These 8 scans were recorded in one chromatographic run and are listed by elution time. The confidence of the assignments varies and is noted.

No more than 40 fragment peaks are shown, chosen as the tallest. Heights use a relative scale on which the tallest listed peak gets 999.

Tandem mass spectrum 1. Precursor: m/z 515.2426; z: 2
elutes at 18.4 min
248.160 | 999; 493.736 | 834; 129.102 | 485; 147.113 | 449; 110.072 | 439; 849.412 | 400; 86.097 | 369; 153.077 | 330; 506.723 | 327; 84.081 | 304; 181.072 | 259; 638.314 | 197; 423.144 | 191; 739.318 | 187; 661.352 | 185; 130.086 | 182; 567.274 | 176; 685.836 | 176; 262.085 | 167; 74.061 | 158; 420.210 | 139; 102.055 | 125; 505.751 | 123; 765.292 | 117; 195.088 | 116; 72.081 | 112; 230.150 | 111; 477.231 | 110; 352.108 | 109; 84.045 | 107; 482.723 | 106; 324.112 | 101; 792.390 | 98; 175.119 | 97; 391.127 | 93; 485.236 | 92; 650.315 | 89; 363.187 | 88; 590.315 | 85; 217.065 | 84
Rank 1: (+43.01)-HGMALNDTK
ID confidence: confident
Cleavages seen: 8 of 8; Stretches of unproven order: none
Fragment ions:
- 74.061: imm T
- 84.081: imm K-NH3
- 86.097: imm L/I
- 110.072: imm H
- 129.102: y(1)-H2O
- 130.086: y(1)-NH3
- 147.113: y(1)
- 153.077: a(1)
- 181.072: b(1)
- 230.150: y(2)-H2O
- 248.160: y(2)
- 363.187: y(3)
- 477.231: y(4)
- 590.315: y(5)
- 661.352: y(6)
- 765.292: b(7)-NH3
- 792.390: y(7)
- 849.412: y(8)

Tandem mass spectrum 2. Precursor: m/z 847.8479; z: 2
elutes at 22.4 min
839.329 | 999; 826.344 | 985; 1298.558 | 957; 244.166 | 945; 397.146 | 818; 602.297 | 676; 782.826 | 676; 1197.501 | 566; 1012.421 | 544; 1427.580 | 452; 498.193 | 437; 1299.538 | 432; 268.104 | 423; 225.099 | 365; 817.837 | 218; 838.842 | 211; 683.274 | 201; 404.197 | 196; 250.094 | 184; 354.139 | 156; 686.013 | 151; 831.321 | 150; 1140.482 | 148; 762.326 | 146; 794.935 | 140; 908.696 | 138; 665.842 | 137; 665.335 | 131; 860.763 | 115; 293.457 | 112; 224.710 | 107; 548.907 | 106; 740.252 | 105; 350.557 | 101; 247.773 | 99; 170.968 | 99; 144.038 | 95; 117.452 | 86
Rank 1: (+43.01)-SHETGQYSC(+57.02)PTC(+57.02)PK
ID confidence: confident
Cleavages seen: 10 of 13; Stretches of unproven order: Y7-S8, P10-T11, P13-K14
Fragment ions:
- 244.166: y(2)
- 250.094: b(2)-H2O
- 268.104: b(2)
- 397.146: b(3)
- 404.197: y(3)
- 498.193: b(4)
- 602.297: y(5)
- 683.274: b(6)
- 762.326: y(6)
- 782.826: y(13)^2
- 838.842: precursor-H2O^2
- 839.329: precursor-NH3^2
- 1012.421: y(8)
- 1140.482: y(9)
- 1197.501: y(10)
- 1298.558: y(11)
- 1427.580: y(12)

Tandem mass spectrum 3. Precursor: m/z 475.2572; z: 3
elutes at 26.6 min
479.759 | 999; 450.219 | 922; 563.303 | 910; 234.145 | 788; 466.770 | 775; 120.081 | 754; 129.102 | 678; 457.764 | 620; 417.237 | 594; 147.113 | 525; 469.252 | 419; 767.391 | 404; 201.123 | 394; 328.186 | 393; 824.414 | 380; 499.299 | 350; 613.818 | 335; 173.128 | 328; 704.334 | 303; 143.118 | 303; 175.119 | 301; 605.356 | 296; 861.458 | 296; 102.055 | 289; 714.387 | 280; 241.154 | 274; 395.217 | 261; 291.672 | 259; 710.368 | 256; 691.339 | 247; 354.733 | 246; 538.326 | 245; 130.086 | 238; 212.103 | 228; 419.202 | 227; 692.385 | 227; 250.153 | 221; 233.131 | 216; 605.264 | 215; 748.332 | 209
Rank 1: RKVDTGGFLSESK
ID confidence: confident
Cleavages seen: 8 of 12; Stretches of unproven order: R1-D4, S10-E11
Fragment ions:
- 102.055: imm E
- 120.081: imm F
- 129.102: y(1)-H2O
- 130.086: y(1)-NH3
- 147.113: y(1)
- 173.128: int(LS-CO)
- 201.123: int(LS)
- 234.145: y(2)
- 250.153: b(4)^2
- 291.672: b(5)-H2O^2
- 450.219: y(4)
- 469.252: precursor-H2O^3
- 499.299: b(4)
- 563.303: y(5)
- 710.368: y(6)
- 714.387: b(7)
- 767.391: y(7)
- 824.414: y(8)
- 861.458: b(8)

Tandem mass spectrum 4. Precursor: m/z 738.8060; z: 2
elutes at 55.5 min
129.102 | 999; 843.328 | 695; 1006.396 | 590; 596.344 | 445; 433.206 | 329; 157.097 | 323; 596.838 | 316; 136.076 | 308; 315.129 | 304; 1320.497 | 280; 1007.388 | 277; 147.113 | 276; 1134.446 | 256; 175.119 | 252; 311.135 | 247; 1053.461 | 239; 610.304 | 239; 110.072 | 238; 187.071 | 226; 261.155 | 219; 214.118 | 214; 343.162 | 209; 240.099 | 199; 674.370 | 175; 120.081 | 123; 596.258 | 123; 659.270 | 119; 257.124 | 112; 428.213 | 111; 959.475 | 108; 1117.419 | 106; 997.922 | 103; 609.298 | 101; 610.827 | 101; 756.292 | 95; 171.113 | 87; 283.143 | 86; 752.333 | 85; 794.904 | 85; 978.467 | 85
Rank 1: (+43.01)-LGEQYSC(+57.02)YGDGGK
ID confidence: confident
Cleavages seen: 10 of 12; Stretches of unproven order: G9-D10
Fragment ions:
- 129.102: a(1)
- 136.076: imm Y
- 147.113: y(1)
- 157.097: b(1)
- 187.071: int(GE)
- 214.118: b(2)
- 261.155: y(3)
- 315.129: int(GEQ)
- 343.162: b(3)
- 433.206: y(5)
- 596.258: y(6)
- 756.292: y(7)
- 843.328: y(8)
- 1006.396: y(9)
- 1117.419: y(10)-NH3
- 1134.446: y(10)
- 1320.497: y(12)

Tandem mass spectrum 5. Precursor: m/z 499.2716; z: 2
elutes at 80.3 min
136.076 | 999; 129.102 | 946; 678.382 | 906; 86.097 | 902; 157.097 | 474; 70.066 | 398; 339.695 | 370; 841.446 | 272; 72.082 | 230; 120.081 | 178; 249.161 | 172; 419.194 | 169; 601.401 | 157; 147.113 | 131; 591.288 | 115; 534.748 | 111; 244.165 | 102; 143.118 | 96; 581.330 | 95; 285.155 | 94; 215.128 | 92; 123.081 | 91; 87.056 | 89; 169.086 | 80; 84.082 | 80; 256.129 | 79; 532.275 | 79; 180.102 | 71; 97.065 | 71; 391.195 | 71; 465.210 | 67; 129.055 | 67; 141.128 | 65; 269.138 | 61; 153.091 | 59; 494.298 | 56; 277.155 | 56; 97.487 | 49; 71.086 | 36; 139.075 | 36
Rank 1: (+43.01)-IYPSAYIK
ID confidence: confident
Cleavages seen: 5 of 7; Stretches of unproven order: A5-I7
Fragment ions:
- 70.066: imm P
- 84.082: imm K-NH3
- 86.097: imm L/I
- 129.102: a(1)
- 136.076: imm Y
- 147.113: y(1)
- 157.097: b(1)
- 249.161: int(YI-CO)
- 256.129: int(PSA)
- 277.155: int(YI)
- 339.695: y(6)^2
- 419.194: int(YPSA)
- 494.298: y(4)
- 532.275: int(PSAYI)
- 581.330: y(5)
- 678.382: y(6)
- 841.446: y(7)

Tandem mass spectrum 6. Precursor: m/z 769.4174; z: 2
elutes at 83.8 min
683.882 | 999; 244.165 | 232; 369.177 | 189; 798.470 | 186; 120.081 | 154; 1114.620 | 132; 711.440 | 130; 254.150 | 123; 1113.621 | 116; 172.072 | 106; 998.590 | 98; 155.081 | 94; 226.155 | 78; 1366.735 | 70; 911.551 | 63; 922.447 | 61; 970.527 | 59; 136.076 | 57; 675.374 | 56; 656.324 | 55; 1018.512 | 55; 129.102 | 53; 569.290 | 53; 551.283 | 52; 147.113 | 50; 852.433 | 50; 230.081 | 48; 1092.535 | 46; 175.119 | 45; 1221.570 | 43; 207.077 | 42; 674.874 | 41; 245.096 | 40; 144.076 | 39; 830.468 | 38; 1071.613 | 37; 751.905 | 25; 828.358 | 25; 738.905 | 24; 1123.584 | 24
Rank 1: (+43.01)-QPGVDSLSPVASLPK
ID confidence: confident
Cleavages seen: 8 of 14; Stretches of unproven order: P2-V4, P9-L13
Fragment ions:
- 129.102: y(1)-H2O
- 144.076: a(1)
- 147.113: y(1)
- 155.081: int(PG)
- 172.072: b(1)
- 226.155: y(2)-H2O
- 244.165: y(2)
- 254.150: int(PGV)
- 369.177: int(PGVD)
- 569.290: int(PGVDSL)
- 674.874: y(14)-H2O^2
- 675.374: y(14)-NH3^2
- 683.882: y(14)^2
- 711.440: y(7)
- 798.470: y(8)
- 911.551: y(9)
- 998.590: y(10)
- 1113.621: y(11)
- 1114.620: y(11) M+1

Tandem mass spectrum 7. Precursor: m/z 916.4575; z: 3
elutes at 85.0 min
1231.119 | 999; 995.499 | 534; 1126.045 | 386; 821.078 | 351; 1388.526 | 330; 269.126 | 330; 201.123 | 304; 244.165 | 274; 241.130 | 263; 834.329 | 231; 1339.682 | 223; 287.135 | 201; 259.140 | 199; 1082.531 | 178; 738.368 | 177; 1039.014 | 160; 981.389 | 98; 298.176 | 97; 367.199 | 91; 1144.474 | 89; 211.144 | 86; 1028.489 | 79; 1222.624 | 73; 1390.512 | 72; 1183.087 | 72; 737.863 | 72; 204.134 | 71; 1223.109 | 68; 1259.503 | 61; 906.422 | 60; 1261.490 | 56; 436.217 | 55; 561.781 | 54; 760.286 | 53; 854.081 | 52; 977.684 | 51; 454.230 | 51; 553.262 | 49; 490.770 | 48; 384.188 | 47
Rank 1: (+43.01)-GSVPLSSSPPATHFPDETEITNPVPK
ID confidence: fairly confident
Cleavages seen: 8 of 25; Stretches of unproven order: G1-V3, P9-F14, P15-V24, P25-K26
Fragment ions:
- 201.123: int(LS)
- 211.144: int(PL)
- 244.165: y(2)
- 259.140: a(3)
- 269.126: b(3)-H2O
- 287.135: b(3)
- 298.176: int(PLS)
- 367.199: int(PPAT)
- 384.188: b(4)
- 490.770: y(9)-H2O^2
- 821.078: y(23)^3
- 995.499: y(18)^2
- 1039.014: y(19)^2
- 1082.531: y(20)^2
- 1126.045: y(21)^2
- 1231.119: y(23)^2
- 1339.682: y(12)

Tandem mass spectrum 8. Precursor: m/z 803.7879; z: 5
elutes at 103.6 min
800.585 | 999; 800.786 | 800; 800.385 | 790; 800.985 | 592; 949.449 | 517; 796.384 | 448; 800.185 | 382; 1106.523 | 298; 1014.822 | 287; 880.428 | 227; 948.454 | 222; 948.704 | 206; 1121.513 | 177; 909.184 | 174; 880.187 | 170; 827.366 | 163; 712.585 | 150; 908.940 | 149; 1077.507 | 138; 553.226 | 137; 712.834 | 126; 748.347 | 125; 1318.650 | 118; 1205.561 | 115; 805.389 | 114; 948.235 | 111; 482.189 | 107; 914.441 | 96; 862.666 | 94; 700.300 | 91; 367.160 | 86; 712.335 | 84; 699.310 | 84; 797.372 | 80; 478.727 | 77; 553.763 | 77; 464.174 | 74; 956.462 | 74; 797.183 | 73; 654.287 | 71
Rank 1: QPGTDAFQKPVPLEQHPDYAEYIFHPMDLC(+57.02)TLEK
ID confidence: tentative
Fragment ions:
- 367.160: b(4)-NH3
- 478.727: b(9)-NH3^2
- 482.189: b(5)-NH3
- 553.226: b(6)-NH3
- 553.763: y(9)^2
- 699.310: b(7)-H2O
- 700.300: b(7)-NH3
- 800.185: precursor-H2O^5
- 800.385: precursor-NH3^5
- 800.585: precursor-NH3^5 M+1
- 800.786: precursor-NH3^5 M+2
- 800.985: precursor-NH3^5 M+3
- 827.366: b(8)-H2O
- 949.449: y(23)^3
- 956.462: b(9)-NH3
- 1014.822: y(25)^3
- 1106.523: y(9)
- 1121.513: y(18)^2

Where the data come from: The sample was obtained from Homo sapiens. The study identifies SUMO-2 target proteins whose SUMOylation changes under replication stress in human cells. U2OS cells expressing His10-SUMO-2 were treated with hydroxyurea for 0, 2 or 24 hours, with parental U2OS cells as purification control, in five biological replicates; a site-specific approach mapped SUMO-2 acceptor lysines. Peptides were produced with trypsin as the protease. Fragmentation | HCD.